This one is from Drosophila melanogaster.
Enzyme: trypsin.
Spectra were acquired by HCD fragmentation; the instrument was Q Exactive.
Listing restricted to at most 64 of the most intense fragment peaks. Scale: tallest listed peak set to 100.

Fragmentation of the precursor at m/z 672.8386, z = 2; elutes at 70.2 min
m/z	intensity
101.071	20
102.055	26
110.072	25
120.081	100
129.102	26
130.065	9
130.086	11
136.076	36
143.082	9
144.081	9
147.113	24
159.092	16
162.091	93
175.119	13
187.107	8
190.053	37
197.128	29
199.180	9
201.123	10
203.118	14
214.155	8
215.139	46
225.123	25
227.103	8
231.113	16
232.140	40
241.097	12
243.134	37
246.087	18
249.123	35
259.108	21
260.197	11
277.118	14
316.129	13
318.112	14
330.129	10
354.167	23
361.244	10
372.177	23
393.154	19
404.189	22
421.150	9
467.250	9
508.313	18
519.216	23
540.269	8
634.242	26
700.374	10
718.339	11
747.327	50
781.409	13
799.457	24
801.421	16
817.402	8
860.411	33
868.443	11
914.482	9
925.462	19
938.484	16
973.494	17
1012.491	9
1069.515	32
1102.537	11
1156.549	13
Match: ELELLLDDGDGR
Posterior probability: 0.99
Formula: C56H93N15O23
Calculated monoisotopic mass: 1343.6569 Da
Error: +4.3 ppm
Explained intensity: 31%
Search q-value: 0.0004
Source protein: LD23562p (EG:8D8.4, Q8MR29)
Protein positions: 633-644
Taxon: Drosophila melanogaster
Precursor neutral mass: 1343.663 Da
Order not shown by the fragments: E1-L2, G9-D10
Peak assignments: {"102.055": "a1", "175.119": "y1", "215.139": "a2", "225.123": "b2-H2O", "232.140": "y2", "243.134": "b2", "354.167": "b3-H2O", "372.177": "b3", "404.189": "y4", "467.250": "b4-H2O", "519.216": "y5", "634.242": "y6", "747.327": "y7", "860.411": "y8", "973.494": "y9", "1102.537": "y10"}